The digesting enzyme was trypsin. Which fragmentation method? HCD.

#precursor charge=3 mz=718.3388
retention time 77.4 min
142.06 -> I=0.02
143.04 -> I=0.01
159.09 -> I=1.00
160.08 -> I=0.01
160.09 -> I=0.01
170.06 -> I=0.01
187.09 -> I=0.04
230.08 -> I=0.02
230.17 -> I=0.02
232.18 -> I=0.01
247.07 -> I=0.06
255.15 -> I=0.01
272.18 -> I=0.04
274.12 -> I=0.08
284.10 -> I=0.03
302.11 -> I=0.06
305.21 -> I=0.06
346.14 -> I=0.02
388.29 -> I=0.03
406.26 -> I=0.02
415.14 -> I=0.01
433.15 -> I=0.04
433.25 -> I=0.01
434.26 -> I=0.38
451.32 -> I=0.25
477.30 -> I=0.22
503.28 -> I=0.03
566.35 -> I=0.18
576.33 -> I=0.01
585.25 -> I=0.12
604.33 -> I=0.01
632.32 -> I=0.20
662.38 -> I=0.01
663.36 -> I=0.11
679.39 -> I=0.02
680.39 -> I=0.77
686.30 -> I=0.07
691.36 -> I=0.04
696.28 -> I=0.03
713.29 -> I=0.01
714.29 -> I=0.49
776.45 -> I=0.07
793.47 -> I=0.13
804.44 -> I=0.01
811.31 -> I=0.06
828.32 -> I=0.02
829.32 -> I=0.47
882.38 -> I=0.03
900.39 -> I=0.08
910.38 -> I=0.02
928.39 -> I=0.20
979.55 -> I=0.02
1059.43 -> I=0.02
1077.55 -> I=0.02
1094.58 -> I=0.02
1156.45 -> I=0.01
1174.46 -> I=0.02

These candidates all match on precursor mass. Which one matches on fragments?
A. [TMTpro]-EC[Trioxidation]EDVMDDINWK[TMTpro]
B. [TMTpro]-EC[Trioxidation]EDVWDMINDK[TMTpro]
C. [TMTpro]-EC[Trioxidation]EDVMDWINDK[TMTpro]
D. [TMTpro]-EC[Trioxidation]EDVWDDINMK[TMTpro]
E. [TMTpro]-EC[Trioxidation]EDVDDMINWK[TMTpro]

[TMTpro]-EC[Trioxidation]EDVMDWINDK[TMTpro], candidate C. Matching b and y ions: 10 for A, 9 for B, 13 for C, 6 for D and 6 for E.

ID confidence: fairly high, 90%
Assigned peaks: 159.09 imm W | 230.08 int. ND | 247.07 int. MD | 274.12 int. DW-CO | 302.11 int. DW | 305.21 tag ion | 346.14 int. DVM | 406.26 a1 | 433.15 int. MDW | 434.26 b1 | 451.32 y1 | 566.35 y2 | 585.25 b2 | 662.38 y3-H2O | 663.36 y3-NH3 | 680.39 y3 | 686.30 a3 | 696.28 b3-H2O | 714.29 b3 | 776.45 y4-NH3 | 793.47 y4 | 811.31 b4-H2O | 829.32 b4 | 900.39 a5 | 910.38 b5-H2O | 928.39 b5 | 979.55 y5 | 1059.43 b6 | 1077.55 y6-NH3 | 1094.58 y6 | 1156.45 b7-H2O | 1174.46 b7